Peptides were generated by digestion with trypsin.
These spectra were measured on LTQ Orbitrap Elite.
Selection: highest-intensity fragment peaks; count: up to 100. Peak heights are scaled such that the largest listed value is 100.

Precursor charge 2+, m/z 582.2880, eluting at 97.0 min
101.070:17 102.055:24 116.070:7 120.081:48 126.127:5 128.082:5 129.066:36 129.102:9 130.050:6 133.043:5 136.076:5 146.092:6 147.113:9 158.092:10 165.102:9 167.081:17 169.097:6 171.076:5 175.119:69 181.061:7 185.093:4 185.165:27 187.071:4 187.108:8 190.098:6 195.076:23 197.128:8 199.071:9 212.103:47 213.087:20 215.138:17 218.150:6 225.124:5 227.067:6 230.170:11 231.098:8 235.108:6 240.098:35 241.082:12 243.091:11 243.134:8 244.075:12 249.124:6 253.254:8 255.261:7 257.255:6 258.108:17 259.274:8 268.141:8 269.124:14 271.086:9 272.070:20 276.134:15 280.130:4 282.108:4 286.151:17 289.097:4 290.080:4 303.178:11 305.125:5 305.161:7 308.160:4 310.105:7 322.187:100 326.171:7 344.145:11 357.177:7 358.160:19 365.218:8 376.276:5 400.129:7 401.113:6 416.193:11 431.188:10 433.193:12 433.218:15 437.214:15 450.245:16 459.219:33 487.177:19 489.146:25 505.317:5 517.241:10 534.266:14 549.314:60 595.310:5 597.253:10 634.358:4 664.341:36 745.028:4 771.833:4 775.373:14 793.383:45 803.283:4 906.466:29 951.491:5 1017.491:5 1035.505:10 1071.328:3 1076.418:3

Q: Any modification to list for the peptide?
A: No modifications to list.

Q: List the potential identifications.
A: QEIEDVFQR [0.99]

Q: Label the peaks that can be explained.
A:
101.070,a1
102.055,Imm-E
120.081,Imm-F
158.092,y1-NH3
175.119,y1
240.098,b2-H2O
241.082,b2-NH3
258.108,b2
286.151,y2-NH3
303.178,y2
344.145,internal EDV
358.160,internal IED
433.218,y3-NH3
450.245,y3
549.314,y4
597.253,b5-H2O
664.341,y5
775.373,y6-H2O
793.383,y6
906.466,y7
1017.491,y8-H2O
1035.505,y8